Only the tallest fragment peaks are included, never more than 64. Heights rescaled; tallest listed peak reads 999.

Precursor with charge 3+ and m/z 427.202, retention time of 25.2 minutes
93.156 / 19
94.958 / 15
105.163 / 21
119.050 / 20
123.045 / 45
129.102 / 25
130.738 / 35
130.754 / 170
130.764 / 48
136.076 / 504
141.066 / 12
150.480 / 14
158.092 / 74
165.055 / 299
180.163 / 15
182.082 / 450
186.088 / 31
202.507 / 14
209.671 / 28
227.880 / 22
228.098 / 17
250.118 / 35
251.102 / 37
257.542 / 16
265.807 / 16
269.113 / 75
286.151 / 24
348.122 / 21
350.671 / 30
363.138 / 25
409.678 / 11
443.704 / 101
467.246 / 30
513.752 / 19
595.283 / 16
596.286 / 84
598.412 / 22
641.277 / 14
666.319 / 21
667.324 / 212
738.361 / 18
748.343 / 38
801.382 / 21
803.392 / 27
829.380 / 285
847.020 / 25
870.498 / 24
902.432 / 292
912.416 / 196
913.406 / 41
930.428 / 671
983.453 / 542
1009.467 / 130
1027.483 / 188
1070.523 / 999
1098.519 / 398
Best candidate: REREEETPAY - 0.99
Mods: none; Taxon: Homo sapiens; Precursor neutral mass: 1278.584 Da; Order taken from the database: R1-E2, R3-E5
Labelled peaks:
182.082: y1
286.151: b2
350.671: b5(2+)
829.380: b6
930.428: b7
1027.483: b8
1098.519: b9
912.416: b7-H2O
913.406: b7-NH3
1009.467: b8-H2O
801.382: a6
902.432: a7
1070.523: a9
136.076: Imm-Y

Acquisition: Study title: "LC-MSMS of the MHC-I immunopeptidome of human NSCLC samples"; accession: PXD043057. Sample from Homo sapiens. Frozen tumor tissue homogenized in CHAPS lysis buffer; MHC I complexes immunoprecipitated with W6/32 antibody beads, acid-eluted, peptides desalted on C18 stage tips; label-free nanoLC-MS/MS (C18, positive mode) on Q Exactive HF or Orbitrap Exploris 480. Recorded for this sample: material: lung tumor tissue; clinical group: non-small cell lung carcinoma; extract: MHC class I immunoprecipitation (W6/32), eluted peptides. A protease was not used on the sample before the peptides were measured.